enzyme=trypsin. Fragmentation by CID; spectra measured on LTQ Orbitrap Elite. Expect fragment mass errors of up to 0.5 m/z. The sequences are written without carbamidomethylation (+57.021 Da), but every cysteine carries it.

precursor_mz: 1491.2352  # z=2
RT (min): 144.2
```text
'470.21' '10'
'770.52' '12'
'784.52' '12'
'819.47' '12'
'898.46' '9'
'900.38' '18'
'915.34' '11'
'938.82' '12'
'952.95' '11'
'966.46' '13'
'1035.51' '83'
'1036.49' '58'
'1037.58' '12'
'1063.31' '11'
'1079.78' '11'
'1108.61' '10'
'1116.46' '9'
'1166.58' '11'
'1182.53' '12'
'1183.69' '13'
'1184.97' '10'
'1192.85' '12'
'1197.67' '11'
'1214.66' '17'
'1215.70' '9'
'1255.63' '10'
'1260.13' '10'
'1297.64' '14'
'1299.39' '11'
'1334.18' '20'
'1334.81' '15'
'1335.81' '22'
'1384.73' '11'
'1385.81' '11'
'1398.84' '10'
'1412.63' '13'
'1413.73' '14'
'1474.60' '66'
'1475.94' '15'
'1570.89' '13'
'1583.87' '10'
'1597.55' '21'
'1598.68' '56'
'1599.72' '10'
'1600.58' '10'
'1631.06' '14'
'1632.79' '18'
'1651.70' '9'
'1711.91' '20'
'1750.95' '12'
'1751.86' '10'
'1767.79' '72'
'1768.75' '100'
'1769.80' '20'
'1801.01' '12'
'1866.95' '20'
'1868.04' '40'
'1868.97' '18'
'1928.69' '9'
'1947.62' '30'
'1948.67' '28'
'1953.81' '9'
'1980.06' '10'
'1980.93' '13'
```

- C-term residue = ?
  Lysine, symbol K.

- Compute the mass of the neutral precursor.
  2980.456 Da, which is the difference m/z − 1.00728 multiplied by 2.

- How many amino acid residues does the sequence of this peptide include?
  28 residues.

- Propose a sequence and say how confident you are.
  EGQPGEWMSLVGLNADDFPPANEPVIAK (very high, 99%)

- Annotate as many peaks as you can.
  * 770.52 = y7
* 1035.51 = y10
* 1182.53 = y11
* 1297.64 = y12
* 1412.63 = y13
* 1767.79 = y17
* 1866.95 = y18
* 1980.06 = y19
* 1334.18 = y25 2+
* 915.34 = b8
* 1384.73 = b13
* 1183.69 = y22-H2O 2+
* 1036.49 = y10 13C
* 1385.81 = b13 13C
* 1413.73 = y13 13C
* 1980.93 = y19 13C

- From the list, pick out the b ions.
  b8 and b13.

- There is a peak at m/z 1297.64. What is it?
  The signal at m/z 1297.64 is annotated y12: the last 12 residues (DFPPANEPVIAK), charge 1+.

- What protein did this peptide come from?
  8-oxo-dGTP diphosphatase (mutT, P08337), residues 98 to 125.